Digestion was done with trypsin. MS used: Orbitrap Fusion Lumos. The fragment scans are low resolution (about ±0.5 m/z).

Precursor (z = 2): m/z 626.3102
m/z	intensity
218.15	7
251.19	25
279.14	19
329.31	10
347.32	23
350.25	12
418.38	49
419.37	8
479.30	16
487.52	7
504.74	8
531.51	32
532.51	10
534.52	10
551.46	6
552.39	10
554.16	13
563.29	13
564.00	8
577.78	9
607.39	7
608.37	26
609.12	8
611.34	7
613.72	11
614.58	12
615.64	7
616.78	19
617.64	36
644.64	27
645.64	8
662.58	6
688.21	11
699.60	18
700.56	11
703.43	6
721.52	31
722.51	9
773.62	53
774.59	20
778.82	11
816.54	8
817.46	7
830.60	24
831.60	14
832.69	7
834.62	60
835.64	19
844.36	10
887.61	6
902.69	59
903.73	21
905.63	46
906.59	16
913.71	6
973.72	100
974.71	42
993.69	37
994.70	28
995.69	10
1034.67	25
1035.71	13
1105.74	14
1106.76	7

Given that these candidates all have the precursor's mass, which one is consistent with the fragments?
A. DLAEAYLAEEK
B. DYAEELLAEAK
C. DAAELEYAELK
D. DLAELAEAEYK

Option: B; peptide: DYAEELLAEAK. Count the b and y ions that match: 1 for A, 18 for B, 2 for C and 2 for D.

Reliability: very strong
Peak annotations:
b2+: 279.14
y3+: 347.32
b3+: 350.25
y4+: 418.38
y4+ iso1: 419.37
b4+: 479.30
y9++: 487.52
y5+: 531.51
y5+ iso1: 532.51
b5+: 608.37
precursor-H2O++: 617.64
y6+: 644.64
y6+ iso1: 645.64
b6-H2O+: 703.43
b6+: 721.52
b6+ iso1: 722.51
y7+: 773.62
y7+ iso1: 774.59
b7-H2O+: 816.54
b7+: 834.62
b7+ iso1: 835.64
b8-H2O+: 887.61
y8+: 902.69
y8+ iso1: 903.73
b8+: 905.63
b8+ iso1: 906.59
y9+: 973.72
y9+ iso1: 974.71
b9+: 1034.67
b9+ iso1: 1035.71
b10+: 1105.74
b10+ iso1: 1106.76